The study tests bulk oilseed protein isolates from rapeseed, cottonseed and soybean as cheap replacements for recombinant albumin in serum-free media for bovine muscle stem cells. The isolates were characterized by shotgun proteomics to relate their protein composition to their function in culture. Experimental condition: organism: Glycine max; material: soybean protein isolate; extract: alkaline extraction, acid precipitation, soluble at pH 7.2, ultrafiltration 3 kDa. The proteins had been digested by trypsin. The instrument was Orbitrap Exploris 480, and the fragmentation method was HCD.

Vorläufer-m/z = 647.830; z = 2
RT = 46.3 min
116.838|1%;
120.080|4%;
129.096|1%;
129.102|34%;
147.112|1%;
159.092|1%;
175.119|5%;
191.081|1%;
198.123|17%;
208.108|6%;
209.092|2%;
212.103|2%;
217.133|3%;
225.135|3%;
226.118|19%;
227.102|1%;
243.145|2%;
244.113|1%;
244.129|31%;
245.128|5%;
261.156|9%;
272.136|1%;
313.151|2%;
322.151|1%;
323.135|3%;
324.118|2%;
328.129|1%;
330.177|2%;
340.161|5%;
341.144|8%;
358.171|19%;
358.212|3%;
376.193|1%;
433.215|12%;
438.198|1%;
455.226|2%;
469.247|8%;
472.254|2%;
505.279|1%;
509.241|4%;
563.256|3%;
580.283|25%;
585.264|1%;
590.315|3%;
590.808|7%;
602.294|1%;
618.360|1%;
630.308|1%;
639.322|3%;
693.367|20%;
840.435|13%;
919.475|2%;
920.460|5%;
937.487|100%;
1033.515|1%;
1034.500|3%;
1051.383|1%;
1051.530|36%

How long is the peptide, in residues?
A total of 11 residues.

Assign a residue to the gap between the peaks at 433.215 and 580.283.
They sit 147.068 apart, and that matches phenylalanine (F) (residue mass 147.068).

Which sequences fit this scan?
{"N(+0.98)KNPFLFGSNR": "95%"}

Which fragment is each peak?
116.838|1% unassigned;
120.080|4% imm(F);
129.096|1% unassigned;
129.102|34% unassigned;
147.112|1% unassigned;
159.092|1% unassigned;
175.119|5% y1;
191.081|1% unassigned;
198.123|17% unassigned;
208.108|6% unassigned;
209.092|2% unassigned;
212.103|2% internal-NP;
217.133|3% internal-PF-CO;
225.135|3% unassigned;
226.118|19% b2-H2O;
227.102|1% b2-NH3;
243.145|2% internal-KN;
244.113|1% unassigned;
244.129|31% b2;
245.128|5% internal-PF;
261.156|9% unassigned;
272.136|1% y2-NH3;
313.151|2% unassigned;
322.151|1% unassigned;
323.135|3% unassigned;
324.118|2% unassigned;
328.129|1% unassigned;
330.177|2% a3;
340.161|5% b3-H2O;
341.144|8% b3-NH3;
358.171|19% b3;
358.212|3% internal-PFL;
376.193|1% y3;
433.215|12% y4;
438.198|1% b4-NH3;
455.226|2% b4;
469.247|8% y8^2;
472.254|2% internal-NPFL;
505.279|1% internal-PFLF;
509.241|4% unassigned;
563.256|3% y5-NH3;
580.283|25% y5;
585.264|1% b5-NH3;
590.315|3% y10^2;
590.808|7% unassigned;
602.294|1% b5;
618.360|1% unassigned;
630.308|1% unassigned;
639.322|3% p-NH3^2;
693.367|20% y6;
840.435|13% y7;
919.475|2% b8;
920.460|5% y8-NH3;
937.487|100% y8;
1033.515|1% y9-H2O;
1034.500|3% y9-NH3;
1051.383|1% unassigned;
1051.530|36% y9

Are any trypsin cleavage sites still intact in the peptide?
The chain stayed uncut after K2, which makes 1.

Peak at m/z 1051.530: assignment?
m/z 1051.530 represents y9, namely the last 9 residues (NPFLFGSNR), charge 1+.